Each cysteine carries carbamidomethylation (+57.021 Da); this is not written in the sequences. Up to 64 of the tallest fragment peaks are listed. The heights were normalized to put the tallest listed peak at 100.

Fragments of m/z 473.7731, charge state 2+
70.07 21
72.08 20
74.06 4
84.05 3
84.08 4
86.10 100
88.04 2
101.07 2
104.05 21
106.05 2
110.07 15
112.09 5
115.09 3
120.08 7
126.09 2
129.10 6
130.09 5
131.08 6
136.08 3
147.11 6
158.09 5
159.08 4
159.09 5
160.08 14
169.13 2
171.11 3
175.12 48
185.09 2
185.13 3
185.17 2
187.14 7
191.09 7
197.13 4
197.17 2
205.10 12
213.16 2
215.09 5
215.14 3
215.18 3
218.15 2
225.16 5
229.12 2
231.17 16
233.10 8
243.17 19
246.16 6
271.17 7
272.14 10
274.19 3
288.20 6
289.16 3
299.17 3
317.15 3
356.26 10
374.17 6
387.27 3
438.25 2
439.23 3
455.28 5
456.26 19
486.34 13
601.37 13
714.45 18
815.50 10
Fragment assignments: 175.12 y1 +R; 274.19 y2 +V; 387.27 y3 +L; 486.34 y4 +V; 601.37 y5 +D; 714.45 y6 +L; 815.50 y7 +T; 233.10 b2 +MT; 158.09 y1-NH3; 215.09 b2-H2O; 205.10 a2; 185.17 int VL-CO; 187.14 int TL-CO; 197.13 int TL-H2O; 213.16 int VL; 215.14 int TL; 229.12 int LD; 72.08 imm(V); 74.06 imm(T); 86.10 imm(L/I); 88.04 imm(D); 104.05 imm(M); 112.09 imm(R-NH3)
Potential peptides:
  MTLDVLVR, 0.99
Modified residues: none | Molecular formula: C41H75N11O12S | Calculated monoisotopic mass: 945.5317 Da | Precursor error: -0.1 ppm | Backbone bonds with an ion: 7 of 7 | Taxon: Streptomyces rimosus | Observed mass: 945.532 Da | Order taken from the database: none

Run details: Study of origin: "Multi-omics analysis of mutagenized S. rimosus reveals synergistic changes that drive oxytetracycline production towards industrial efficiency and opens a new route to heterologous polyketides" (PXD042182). The sample was taken from Streptomyces rimosus subsp. rimosus. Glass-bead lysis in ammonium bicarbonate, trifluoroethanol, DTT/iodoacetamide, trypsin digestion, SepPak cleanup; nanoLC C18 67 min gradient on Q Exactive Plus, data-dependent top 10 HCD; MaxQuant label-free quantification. Sample conditions: material: cells. Peptides were generated by digestion with trypsin. Fragment peaks have been charge-reduced to 1+ wherever their charge could be determined.